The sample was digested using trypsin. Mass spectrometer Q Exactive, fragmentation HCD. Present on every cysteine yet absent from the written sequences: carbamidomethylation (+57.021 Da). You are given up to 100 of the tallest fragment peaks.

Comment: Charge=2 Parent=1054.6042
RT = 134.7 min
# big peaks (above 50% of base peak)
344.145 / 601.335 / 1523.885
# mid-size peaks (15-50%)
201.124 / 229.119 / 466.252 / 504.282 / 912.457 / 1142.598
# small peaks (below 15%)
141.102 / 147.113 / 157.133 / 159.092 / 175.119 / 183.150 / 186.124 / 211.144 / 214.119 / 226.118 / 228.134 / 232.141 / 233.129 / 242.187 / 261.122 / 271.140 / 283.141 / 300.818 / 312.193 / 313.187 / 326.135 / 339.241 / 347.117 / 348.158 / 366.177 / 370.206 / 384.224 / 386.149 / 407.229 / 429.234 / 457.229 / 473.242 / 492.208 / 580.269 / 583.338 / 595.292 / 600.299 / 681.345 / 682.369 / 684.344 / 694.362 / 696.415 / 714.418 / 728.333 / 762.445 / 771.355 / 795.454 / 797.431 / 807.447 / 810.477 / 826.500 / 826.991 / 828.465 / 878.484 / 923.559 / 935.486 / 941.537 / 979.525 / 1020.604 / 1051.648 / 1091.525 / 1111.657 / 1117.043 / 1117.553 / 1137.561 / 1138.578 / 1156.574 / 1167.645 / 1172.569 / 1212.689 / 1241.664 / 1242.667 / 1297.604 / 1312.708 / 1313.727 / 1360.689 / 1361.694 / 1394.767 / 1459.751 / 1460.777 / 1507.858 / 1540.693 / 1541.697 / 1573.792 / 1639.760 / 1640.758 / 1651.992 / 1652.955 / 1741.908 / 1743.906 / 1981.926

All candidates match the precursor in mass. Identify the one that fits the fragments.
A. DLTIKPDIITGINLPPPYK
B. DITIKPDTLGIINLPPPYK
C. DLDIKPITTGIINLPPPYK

The answer is C. Match counts for b and y ions: 12 for A, 12 for B and 22 for C.

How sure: 99%
Marked peaks: y1 (147.113), internal-PI-CO (183.150), a2 (201.124), internal-PI (211.144), internal-IN (228.134), b2 (229.119), internal-PY-CO (233.129), internal-IK (242.187), internal-PY (261.122), internal-PIT (312.193), b3-H2O (326.135), internal-IKP (339.241), b3 (344.145), y3 (407.229), a4 (429.234), b4 (457.229), y4 (504.282), y5 (601.335), b6 (682.369), y6 (714.418), y14++ (762.445), b7 (795.454), y15++ (826.500), y7 (828.465), b8-H2O (878.484), y8 (941.537), y10 (1111.657), b11 (1167.645), y11 (1212.689), y12 (1313.727), b13 (1394.767), b14 (1507.858), y14 (1523.885), y15 (1651.992)